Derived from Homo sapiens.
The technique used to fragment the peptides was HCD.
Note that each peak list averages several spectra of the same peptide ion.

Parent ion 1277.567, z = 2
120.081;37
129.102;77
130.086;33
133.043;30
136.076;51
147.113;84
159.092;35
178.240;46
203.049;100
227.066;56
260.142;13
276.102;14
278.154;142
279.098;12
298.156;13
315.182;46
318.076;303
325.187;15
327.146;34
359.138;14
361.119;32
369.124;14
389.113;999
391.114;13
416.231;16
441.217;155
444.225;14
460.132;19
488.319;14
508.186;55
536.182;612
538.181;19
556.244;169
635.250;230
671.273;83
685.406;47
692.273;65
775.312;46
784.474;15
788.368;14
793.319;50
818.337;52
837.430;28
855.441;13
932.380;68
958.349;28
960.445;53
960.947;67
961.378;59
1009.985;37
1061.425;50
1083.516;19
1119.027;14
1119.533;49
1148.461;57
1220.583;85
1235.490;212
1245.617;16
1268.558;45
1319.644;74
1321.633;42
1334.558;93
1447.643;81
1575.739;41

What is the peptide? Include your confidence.
(+42.01)-C(+57.02)DAFVGTWKLVSSENFDDYMK
Est. probability: 0.99

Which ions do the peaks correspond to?
389.113 [b3] | 536.182 [b4] | 318.076 [b2] | 635.250 [b5] | 1235.490 [y10] | 556.244 [y4] | 441.217 [y3] | 278.154 [y2] | 203.049 [b1] | 1334.558 [y11] | 1220.583 [b10] | 147.113 [y1] | 671.273 [y5] | 1447.643 [y12] | 129.102 [y1-18] | 1319.644 [b11] | 932.380 [y7] | 960.947 [y16^2+ 13C] | 692.273 [b6] | 1148.461 [y9] | 508.186 [a4] | 960.445 [y16^2+] | 818.337 [y6] | 136.076 [imm Y] | 1061.425 [y8] | 793.319 [b7] | 775.312 [b7-18] | 315.182 [internal WK] | 1268.558 [precursor-18^2+] | 1575.739 [y13] | 1009.985 [y17^2+] | 120.081 [imm F] | 159.092 [imm W] | 130.086 [y1-17] | 361.119 [a3] | 133.043 [imm C(cam)] | 1083.516 [y18^2+] | 416.231 [internal TWK] | 788.368 [y13^2+] | 1119.027 [y19^2+] | 444.225 [internal VGTW] | 260.142 [y2-18] | 279.098 [internal DY]

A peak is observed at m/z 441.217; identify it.
m/z 441.217 represents y3, namely the last 3 residues (YMK), charge 1+.

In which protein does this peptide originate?
Fatty acid-binding protein, adipocyte (FABP4, P15090), residues 2 to 22.

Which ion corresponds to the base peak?
The signal at m/z 389.113 is annotated b3: the first 3 residues (CDA), charge 1+.

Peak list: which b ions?
b1, b2, b3, b4, b5, b6, b7, b10 and b11.